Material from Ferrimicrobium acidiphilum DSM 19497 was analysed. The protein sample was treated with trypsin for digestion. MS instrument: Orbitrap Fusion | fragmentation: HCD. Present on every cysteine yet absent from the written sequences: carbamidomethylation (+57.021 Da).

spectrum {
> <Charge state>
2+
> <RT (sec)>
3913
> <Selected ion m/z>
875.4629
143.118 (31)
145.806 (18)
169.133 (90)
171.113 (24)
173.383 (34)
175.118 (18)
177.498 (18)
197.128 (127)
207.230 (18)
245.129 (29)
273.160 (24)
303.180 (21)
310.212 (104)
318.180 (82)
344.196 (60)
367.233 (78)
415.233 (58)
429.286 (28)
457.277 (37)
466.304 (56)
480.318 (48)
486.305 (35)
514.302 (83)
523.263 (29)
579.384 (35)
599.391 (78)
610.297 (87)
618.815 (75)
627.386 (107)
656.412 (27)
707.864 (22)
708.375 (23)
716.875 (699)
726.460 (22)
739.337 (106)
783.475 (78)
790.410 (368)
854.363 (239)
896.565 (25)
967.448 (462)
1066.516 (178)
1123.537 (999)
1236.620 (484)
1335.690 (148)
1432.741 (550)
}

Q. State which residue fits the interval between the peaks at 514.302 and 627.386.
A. The gap amounts to 113.084; the matching residue is leucine or isoleucine (L/I) at residue mass 113.084.

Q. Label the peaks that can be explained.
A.
* 175.118 = y1
* 303.180 = y2
* 523.263 = y4
* 610.297 = y5
* 739.337 = y6
* 854.363 = y7
* 967.448 = y8
* 1066.516 = y9
* 1123.537 = y10
* 1236.620 = y11
* 618.815 = y11++
* 1335.690 = y12
* 1432.741 = y13
* 716.875 = y13++
* 790.410 = y14++
* 171.113 = b2
* 318.180 = b3
* 415.233 = b4
* 514.302 = b5
* 627.386 = b6
* 783.475 = b8
* 896.565 = b9
* 707.864 = y13-H2O++
* 143.118 = a2
* 486.305 = a5
* 599.391 = a6
* 169.133 = internal-PV-CO
* 197.128 = internal-PV
* 245.129 = internal-FP
* 310.212 = internal-PVI
* 344.196 = internal-FPV
* 367.233 = internal-PVIG
* 466.304 = internal-PVIGV
* 579.384 = internal-PVIGVI

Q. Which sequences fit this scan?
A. GIFPVIGVIDESGYQR
Chance of being right: 99%

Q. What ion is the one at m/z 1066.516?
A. m/z 1066.516 is identified as y9, representing the last 9 residues (VIDESGYQR), charge 1+.